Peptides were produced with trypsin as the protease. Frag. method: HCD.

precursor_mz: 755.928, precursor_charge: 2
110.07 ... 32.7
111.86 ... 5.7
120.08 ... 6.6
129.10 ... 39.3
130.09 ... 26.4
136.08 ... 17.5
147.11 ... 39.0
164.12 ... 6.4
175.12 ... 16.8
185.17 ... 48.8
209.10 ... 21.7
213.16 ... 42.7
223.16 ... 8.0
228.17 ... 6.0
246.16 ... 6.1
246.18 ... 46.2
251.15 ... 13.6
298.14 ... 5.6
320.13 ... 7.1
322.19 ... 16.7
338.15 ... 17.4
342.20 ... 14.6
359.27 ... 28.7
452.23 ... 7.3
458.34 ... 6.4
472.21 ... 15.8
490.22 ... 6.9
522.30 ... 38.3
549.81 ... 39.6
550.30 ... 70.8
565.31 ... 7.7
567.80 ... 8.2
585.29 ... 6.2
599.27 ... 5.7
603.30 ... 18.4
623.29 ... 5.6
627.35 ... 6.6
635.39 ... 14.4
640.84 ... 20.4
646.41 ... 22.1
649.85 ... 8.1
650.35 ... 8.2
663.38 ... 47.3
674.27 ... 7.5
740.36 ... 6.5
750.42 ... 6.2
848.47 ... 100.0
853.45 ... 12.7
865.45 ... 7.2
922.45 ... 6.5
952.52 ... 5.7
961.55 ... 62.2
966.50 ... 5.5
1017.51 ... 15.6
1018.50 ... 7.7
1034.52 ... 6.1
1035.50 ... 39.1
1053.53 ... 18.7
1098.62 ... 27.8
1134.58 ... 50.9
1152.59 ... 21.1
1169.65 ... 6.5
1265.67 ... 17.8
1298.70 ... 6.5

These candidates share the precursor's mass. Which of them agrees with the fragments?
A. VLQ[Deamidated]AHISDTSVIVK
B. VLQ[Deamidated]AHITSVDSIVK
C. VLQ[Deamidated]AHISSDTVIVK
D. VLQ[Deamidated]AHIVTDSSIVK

Option A, VLQ[Deamidated]AHISDTSVIVK.

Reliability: 0.99
Fragment assignments: 110.07 imm(H), 129.10 y1-H2O, 130.09 y1-NH3, 147.11 y1, 185.17 a2, 209.10 AH internal, 213.16 b2, 223.16 HI-CO internal, 228.17 y2-H2O, 246.18 y2, 251.15 HI internal, 322.19 AHI internal, 338.15 Q[Deamidated]AH internal, 342.20 b3, 359.27 y3, 458.34 y4, 522.30 a5, 549.81 y10^2+, 550.30 b5, 567.80 b11-H2O^2+, 635.39 a6, 640.84 y12-H2O^2+, 646.41 y6, 649.85 y12^2+, 650.35 y12^2+ isotope, 663.38 b6, 750.42 b7, 848.47 y8, 865.45 b8, 961.55 y9, 966.50 b9, 1035.50 b10-H2O, 1053.53 b10, 1098.62 y10, 1134.58 b11-H2O, 1152.59 b11, 1169.65 y11, 1265.67 b12, 1298.70 y12